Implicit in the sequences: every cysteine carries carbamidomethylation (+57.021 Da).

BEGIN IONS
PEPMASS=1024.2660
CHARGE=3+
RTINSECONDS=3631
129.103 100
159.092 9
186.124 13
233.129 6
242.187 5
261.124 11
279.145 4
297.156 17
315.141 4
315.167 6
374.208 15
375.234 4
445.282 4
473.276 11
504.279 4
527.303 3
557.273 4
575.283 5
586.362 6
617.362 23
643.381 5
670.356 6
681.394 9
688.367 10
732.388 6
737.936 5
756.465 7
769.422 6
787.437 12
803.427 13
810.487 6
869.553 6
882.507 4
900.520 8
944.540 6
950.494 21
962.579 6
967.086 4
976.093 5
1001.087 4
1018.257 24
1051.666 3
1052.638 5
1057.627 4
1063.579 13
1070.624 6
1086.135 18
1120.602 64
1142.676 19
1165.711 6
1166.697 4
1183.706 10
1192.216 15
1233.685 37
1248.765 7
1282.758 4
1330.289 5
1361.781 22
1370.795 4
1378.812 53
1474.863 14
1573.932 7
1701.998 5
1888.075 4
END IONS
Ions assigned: 1120.60: y10 | 1378.81: y24++ | 1233.69: y11 | 1018.26: precursor-H2O+++ | 617.36: y5 | 1361.78: y12 | 950.49: y8 | 1142.68: y20++ | 1086.14: y19++ | 297.16: b3-H2O | 1192.22: y21++ | 374.21: int(PYL) | 1474.86: y13 | 1063.58: y9 | 803.43: y7 | 186.12: int(GK) | 787.44: b7 | 473.28: int(PYLV) | 261.12: int(PY) | 1183.71: b11 | 688.37: b6 | 681.39: y12++ | 159.09: imm(W) | 900.52: b8 | 1573.93: y14 | 769.42: b7-H2O | 586.36: int(PYLVL) | 944.54: y16++ | 732.39: y6 | 670.36: b6-H2O | 1070.62: b10 | 233.13: int(PY-CO) | 315.17: b3 | 643.38: int(PYLVLG) | 575.28: b5 | 242.19: int(IK) | 976.09: b17++ | 1702.00: y15 | 737.94: y13++ | 1052.64: b19-NH3++ | 1330.29: y23++ | 375.23: y3 | 882.51: b8-H2O | 1888.08: y16 | 557.27: b5-H2O | 1001.09: y17++ | 1057.63: y18++ | 504.28: y4 | 967.09: b17-H2O++ | 527.30: b10-NH3++
Best match: EGKPYLVLGLLWQVIKIGLFADIELSR
Confidence: near certain, 99%
Close rivals: none
Modified residues: none
Elemental formula: C147H236N34O37
Monoisotopic mass: 3069.7631 Da
Share of listed intensity explained: 78%
Bond coverage: 22 of 26
Protein: Plastin-2 (LCP1, P13796)
Protein's organism: Homo sapiens
Measured neutral mass: 3069.776 Da
Residues the ladder does not order: E1-K3, L25-R27

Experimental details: Taxonomy: Homo sapiens. The peptides come from proteins digested with trypsin. Dissociation method: HCD.